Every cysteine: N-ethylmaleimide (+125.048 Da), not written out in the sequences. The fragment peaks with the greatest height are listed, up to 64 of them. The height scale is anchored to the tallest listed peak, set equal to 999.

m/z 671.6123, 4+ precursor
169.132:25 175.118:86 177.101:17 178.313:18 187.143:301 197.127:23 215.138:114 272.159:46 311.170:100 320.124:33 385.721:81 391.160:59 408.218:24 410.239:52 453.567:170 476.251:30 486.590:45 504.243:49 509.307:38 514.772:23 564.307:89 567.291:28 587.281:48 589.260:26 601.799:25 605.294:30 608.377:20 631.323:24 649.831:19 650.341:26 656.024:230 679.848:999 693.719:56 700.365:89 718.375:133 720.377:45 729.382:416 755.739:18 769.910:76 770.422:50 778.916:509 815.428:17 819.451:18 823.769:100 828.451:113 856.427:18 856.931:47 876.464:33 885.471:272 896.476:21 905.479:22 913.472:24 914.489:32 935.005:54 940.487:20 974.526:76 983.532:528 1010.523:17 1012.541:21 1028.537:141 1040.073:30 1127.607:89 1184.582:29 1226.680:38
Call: TLGFDALPVNVVVPQTFN(deam)ERPGRR 80% / TLGFDALPVNVVVPQ(deam)TFNERPGRR 10%
Too few site-determining ions to place the modification firmly.
Annotation under the best match:
y1	175.118
a2	187.143
b2-H2O	197.127
b2	215.138
b3	272.159
int(PVN)	311.170
int(GFD)	320.124
y6²⁺	385.721
int(GFDA)	391.160
int(PVNV)	410.239
y11³⁺	453.567
y12³⁺	486.590
int(PVNVV)	509.307
y9²⁺	567.291
b6-H2O	587.281
int(PQTFN(deam))	589.260
b6	605.294
int(PVNVVV)	608.377
y10²⁺	631.323
y17³⁺	656.024
y11²⁺	679.848
y18³⁺	693.719
b7-H2O	700.365
b7	718.375
y12-H2O²⁺	720.377
y12²⁺	729.382
y20³⁺	755.739
y13-H2O²⁺	769.910
y13²⁺	778.916
b8	815.428
y14-H2O²⁺	819.451
y22³⁺	823.769
y14²⁺	828.451
y15-H2O²⁺	876.464
b9	914.489
y16²⁺	935.005
y17-H2O²⁺	974.526
y17²⁺	983.532
b10-H2O	1010.523
b10	1028.537
y18²⁺	1040.073
b11	1127.607
b12	1226.680

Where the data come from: Species in the dataset: Yarrowia lipolytica and Rhodotorula toruloides. The digestion used trypsin. The fragmentation method was HCD.